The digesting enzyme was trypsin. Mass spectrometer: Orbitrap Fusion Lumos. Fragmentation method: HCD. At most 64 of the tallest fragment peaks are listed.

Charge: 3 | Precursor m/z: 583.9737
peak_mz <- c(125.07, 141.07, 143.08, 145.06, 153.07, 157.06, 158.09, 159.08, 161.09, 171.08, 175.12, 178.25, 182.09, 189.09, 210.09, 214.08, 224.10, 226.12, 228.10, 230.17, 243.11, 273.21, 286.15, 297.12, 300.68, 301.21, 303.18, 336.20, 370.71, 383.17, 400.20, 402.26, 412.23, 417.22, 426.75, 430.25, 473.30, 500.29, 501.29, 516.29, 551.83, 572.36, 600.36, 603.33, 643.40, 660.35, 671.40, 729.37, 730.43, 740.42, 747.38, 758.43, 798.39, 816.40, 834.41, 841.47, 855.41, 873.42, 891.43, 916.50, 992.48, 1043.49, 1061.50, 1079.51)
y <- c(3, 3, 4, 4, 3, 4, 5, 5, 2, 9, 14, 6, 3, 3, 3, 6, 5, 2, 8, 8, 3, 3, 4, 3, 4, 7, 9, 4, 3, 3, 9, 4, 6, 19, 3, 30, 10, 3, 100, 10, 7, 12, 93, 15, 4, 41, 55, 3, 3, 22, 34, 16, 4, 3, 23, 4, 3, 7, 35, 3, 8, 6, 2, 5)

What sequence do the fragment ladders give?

The precursor sits at m/z 583.9737 with charge 3+, so the neutral mass is 1748.899 Da.

In the y series, reading runs from the C-terminus and begins at water plus a proton (19.018):
y1 175.12: +156.10 = R
y ion 303.18: +128.06 = possibly Q, or A + G
y ion 417.22: +114.04 = N
y ion 516.29: +99.07 = V
y ion 603.33: +87.04 = S
y ion 660.35: +57.02 = G
y ion 747.38: +87.03 = S
y ion 834.41: +87.03 = S
y ion 891.43: +57.02 = G
y ion 992.48: +101.05 = T
y ion 1079.51: +87.03 = S
Subtract the last y ion from the whole peptide (MH+): 670.40 = a stretch of undetermined residues

b ladder (N-terminus first), start = proton (1.007):
b1 301.21: +300.20 = A with the terminal +229.16
b2 430.25: +129.04 = E
b3 501.29: +71.04 = A
b4 600.36: +99.07 = V
b5 671.40: +71.04 = A
b6 758.43: +87.03 = S
b8 916.50: +158.07 = possibly A + S, or G + T

So far the sequence reads (tmt)-AEAVASTGSSGSVN[128.06]R, with masses in place of the unread parts.

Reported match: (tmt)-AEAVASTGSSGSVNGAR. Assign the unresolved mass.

The gap of 128.06 is GA, calculated 128.059.
The whole peptide comes to 1748.886 Da, against 1748.899 measured.

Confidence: confident
Matched peaks: b(3) (501.29), b(4) (600.36), b(5) (671.40), y(7) (660.35), y(10) (891.43), y(8) (747.38), b(2) (430.25), y(9) (834.41), b(6)-H2O (740.42), y(4) (417.22), b(6) (758.43), y(6) (603.33), y(1) (175.12), a(4) (572.36), y(5) (516.29), a(3) (473.30), internal ST-H2O (171.08), y(3) (303.18), y(4)-NH3 (400.20), tag ion (230.17), y(11) (992.48), y(10)-H2O (873.42), b(1) (301.21), internal AS (159.08), y(12) (1079.51), y(1)-NH3 (158.09), internal GS (145.06), a(2) (402.26), y(3)-NH3 (286.15), a(5) (643.40), b(7)-H2O (841.47), internal AS-H2O (141.07), y(9)-H2O (816.40), a(1) (273.21), a(6) (730.43), internal ST (189.09), y(8)-H2O (729.37), internal NGA (243.11), b(8) (916.50), y(12)-H2O (1061.50), internal ST-CO (161.09)